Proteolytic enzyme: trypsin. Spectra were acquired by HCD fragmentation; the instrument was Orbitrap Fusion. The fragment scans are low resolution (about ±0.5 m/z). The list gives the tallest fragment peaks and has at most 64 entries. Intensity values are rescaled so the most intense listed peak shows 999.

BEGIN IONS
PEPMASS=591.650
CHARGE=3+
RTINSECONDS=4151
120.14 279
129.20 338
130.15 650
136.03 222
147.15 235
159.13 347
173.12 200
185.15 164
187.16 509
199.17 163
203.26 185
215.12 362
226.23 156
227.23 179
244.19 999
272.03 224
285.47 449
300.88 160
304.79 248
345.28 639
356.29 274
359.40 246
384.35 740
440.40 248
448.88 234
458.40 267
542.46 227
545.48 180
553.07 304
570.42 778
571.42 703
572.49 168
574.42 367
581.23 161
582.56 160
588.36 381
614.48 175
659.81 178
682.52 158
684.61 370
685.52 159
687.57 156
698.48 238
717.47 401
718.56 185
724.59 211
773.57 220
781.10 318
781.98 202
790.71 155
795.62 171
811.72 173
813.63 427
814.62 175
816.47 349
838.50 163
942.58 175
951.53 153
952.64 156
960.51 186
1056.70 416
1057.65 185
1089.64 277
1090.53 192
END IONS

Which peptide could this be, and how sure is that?
RQVWM[Oxidation]GGEELILTPK
Probability: 99%

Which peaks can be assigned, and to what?
y1 = 147.15, y2 = 244.19, y3 = 345.28, y4 = 458.40, y6 = 684.61, y7 = 813.63, y10 = 1056.70, b3 = 384.35, b4 = 570.42, b5 = 717.47, b5++ = 359.40, b8 = 960.51, b9 = 1089.64, b9++ = 545.48, y1-NH3 = 130.15, y2-H2O = 226.23, y2-NH3 = 227.23, y4-H2O = 440.40, y7-H2O = 795.62, a3 = 356.29, a4 = 542.46, a1 or y1-H2O = 129.20, y8 or b8-H2O = 942.58, imm. W = 159.13, y6 iso1 = 685.52, b5 iso1 = 718.56, y7 iso1 = 814.62, y10 iso1 = 1057.65, b9 iso1 = 1090.53

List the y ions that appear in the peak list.
y1, y2, y3, y4, y6, y7 and y10.

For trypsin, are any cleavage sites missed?
Missed sites: 1, after R1.

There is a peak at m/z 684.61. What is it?
You are looking at y6 at m/z 684.61, which corresponds to the last 6 residues (LILTPK), charge 1+.